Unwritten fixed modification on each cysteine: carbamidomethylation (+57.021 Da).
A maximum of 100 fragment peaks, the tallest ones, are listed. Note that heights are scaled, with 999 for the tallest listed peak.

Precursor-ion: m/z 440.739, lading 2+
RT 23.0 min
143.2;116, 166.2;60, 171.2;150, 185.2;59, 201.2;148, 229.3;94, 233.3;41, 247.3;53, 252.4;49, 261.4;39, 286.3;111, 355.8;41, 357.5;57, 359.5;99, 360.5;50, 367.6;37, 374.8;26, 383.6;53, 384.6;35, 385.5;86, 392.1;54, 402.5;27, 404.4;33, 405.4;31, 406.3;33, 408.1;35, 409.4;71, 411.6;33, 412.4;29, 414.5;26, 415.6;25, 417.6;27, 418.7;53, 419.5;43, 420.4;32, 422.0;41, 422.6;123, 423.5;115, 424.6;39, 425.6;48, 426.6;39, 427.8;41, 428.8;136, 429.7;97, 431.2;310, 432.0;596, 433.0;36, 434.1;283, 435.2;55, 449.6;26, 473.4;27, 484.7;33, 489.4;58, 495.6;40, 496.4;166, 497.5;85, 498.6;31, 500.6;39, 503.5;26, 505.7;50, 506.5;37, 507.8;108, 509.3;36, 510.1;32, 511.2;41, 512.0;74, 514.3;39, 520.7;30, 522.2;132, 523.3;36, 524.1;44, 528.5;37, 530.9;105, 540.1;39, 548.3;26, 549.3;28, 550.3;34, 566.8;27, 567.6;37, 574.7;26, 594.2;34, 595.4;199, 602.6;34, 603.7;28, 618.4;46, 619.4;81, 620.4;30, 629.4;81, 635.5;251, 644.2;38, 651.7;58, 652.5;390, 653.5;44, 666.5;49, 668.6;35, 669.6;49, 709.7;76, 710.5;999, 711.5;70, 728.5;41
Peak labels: 143.2 is a2+ | 171.2 is b2+ | 252.4 is y2+ | 286.3 is b3+ | 385.5 is b4+ | 432.0 is p-H2O++ | 496.4 is y4+ | 595.4 is y5+ | 629.4 is b6+ | 710.5 is y6+ | 711.5 is y6+ 13C | 728.5 is b7+
Proposed peptide: GLDVEDVK[+6.0201] - 0.99
Modifications: a heavy SILAC label on K8 | Elemental formula: C31[13C]6H63N9O15 | Calculated mass: 879.4645 Da | Matched intensity: 33% | Backbone bonds with an ion: 5 of 7 | Neutral mass: 879.463 Da | Stretches of unproven order: G1-L2, E5-D6

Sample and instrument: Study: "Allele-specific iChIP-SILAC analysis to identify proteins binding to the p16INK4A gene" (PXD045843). Sample source (organism): Homo sapiens. Sample details: strain: HCT116; material: cells; treatment: anti-FLAG immunoprecipitation (iChIP of p16INK4A locus). The digesting enzyme was trypsin. The spectra come from LTQ Orbitrap Velos, and fragmentation was by CID. MS2 resolution: low (0.5 m/z tolerance).